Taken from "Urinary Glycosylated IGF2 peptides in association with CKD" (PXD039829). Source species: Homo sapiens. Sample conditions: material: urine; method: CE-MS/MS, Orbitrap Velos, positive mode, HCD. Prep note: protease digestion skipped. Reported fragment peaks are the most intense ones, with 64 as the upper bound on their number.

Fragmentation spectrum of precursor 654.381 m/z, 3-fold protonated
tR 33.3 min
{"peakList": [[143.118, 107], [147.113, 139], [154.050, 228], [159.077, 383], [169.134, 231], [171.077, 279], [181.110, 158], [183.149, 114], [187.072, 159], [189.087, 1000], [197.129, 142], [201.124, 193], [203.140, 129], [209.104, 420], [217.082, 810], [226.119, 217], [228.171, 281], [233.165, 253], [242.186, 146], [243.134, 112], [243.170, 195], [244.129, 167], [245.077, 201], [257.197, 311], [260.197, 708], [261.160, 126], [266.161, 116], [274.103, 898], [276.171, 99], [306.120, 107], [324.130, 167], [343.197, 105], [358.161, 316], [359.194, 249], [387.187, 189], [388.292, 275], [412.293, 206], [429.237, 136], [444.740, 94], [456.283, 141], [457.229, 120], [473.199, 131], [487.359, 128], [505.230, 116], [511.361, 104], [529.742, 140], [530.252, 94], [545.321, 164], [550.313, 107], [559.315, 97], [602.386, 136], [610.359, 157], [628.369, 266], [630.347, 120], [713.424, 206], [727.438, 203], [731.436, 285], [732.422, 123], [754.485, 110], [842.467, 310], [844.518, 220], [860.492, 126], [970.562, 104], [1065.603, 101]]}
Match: SEGLKLVDKFLEDVKKL (confidence 99%)
Chemical formula: C90H153N21O27; Theoretical neutral mass: 1960.1245 Da; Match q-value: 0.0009; From protein: Alpha-1-antitrypsin (SERPINA1, P01009); Protein positions: 145-161; Taxon: Homo sapiens; Neutral mass: 1960.121 Da
What each peak is:
mz,ion
260.197,y2+
388.292,y3+
487.359,y4+
602.386,y5+
731.436,y6+
844.518,y7+
217.082,b2+
274.103,b3+
387.187,b4+
628.369,b6+
727.438,b7+
842.467,b8+
970.562,b9+
559.315,b10++
242.186,y2-H2O+
243.170,y2-NH3+
713.424,y6-H2O+
610.359,b6-H2O+
550.313,b10-H2O++
189.087,a2+
359.194,a4+
159.077,int. EG-CO
187.072,int. EG
228.171,int. VK
233.165,int. FL-CO
243.134,int. LE
244.129,int. DK
245.077,int. ED
257.197,int. KK
261.160,int. FL
276.171,int. KF
343.197,int. VDK
358.161,int. LED
412.293,int. GLKL
456.283,int. KLVD
457.229,int. LEDV
505.230,int. FLED